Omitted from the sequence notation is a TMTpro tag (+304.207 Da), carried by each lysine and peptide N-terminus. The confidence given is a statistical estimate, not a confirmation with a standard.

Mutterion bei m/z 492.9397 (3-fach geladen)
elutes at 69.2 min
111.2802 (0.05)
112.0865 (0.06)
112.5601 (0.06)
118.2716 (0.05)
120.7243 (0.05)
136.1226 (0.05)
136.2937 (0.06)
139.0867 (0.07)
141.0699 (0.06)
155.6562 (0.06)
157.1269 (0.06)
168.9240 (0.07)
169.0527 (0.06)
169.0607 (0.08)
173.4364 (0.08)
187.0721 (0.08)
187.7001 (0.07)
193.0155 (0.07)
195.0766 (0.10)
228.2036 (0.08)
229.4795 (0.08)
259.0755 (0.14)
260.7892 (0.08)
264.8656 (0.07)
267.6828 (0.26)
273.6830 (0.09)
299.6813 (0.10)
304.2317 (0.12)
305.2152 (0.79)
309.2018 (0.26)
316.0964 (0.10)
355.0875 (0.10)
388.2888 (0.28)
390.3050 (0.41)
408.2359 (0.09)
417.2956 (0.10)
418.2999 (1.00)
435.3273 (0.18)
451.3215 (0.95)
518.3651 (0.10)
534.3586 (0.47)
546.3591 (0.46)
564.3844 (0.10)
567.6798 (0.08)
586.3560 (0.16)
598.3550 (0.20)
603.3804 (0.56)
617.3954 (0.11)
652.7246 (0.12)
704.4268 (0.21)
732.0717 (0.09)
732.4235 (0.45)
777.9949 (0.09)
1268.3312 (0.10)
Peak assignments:
- 451.32: y1
- 598.36: y2
- 299.68: y2^2
- 418.30: b1
- 546.36: b2
- 603.38: b3
- 732.42: b4
- 534.36: y2-CH4SO
- 267.68: y2-CH4SO^2
- 586.36: b3-NH3
- 390.31: a1
- 518.37: a2
- 704.43: a4
- 169.06: int GE-H2O
- 187.07: int GE
- 305.22: intact tag
Interpretation: LQGEM(+15.99)M(+15.99)K
P(correct): 0.99
Other candidates: nothing close
Mods: oxidation on M5 and oxidation on M6 | Chemical formula: C50[13C]14H111N11[15N]4O19S2 | Monoisotopic mass: 1475.7973 Da | Mass error: -0.0 ppm | Intensity explained: 64% | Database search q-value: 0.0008 | Protein: Vesicle-associated membrane protein-associated protein A (Vapa, Q9WV55) | Position in protein: 182-188

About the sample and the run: The sample was taken from Mus musculus. Conditions of this sample: strain: Ts65Dn x B6C3F1 offspring; material: cerebral cortex synaptic fraction; extract: Triton-insoluble synaptic fraction. The proteins underwent trypsin digestion. Spectrometer: Orbitrap Fusion.